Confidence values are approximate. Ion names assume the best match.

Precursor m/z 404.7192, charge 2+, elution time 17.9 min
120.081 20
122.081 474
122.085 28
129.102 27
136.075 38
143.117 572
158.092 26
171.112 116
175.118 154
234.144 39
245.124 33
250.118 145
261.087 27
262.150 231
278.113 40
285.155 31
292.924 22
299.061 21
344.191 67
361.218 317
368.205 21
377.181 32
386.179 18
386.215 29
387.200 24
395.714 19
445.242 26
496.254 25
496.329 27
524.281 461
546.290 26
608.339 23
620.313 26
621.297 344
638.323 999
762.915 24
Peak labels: 175.118 -> y_1 | 262.150 -> y_2 | 361.218 -> y_3 | 524.281 -> y_4 | 638.323 -> y_5 | 171.112 -> b_2 | 285.155 -> b_3 | 158.092 -> y_1-NH3 | 245.124 -> y_2-NH3 | 344.191 -> y_3-NH3 | 620.313 -> y_5-H2O | 621.297 -> y_5-NH3 | 143.117 -> a_2 | 395.714 -> parent-H2O²⁺ | 250.118 -> int(NY-CO) | 278.113 -> int(NY) | 377.181 -> int(NYV) | 136.075 -> immonium Y
Call: GLNYVSR
Chance of being right: 99%
Elemental formula: C35H57N11O11; Theoretical neutral mass: 807.4239 Da; Mass error: -0.1 ppm; Share of listed intensity explained: 80%; Bonds covered: 5 of 6; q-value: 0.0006; Order not fixed by the main ion series: G1-L2

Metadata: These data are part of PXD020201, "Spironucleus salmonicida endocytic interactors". Taxonomy: Spironucleus salmonicida. Sample conditions: extract: native anti-HA co-immunoprecipitation eluate. Proteins were proteolysed with trypsin. Measurements were performed with Orbitrap Fusion Lumos as the instrument.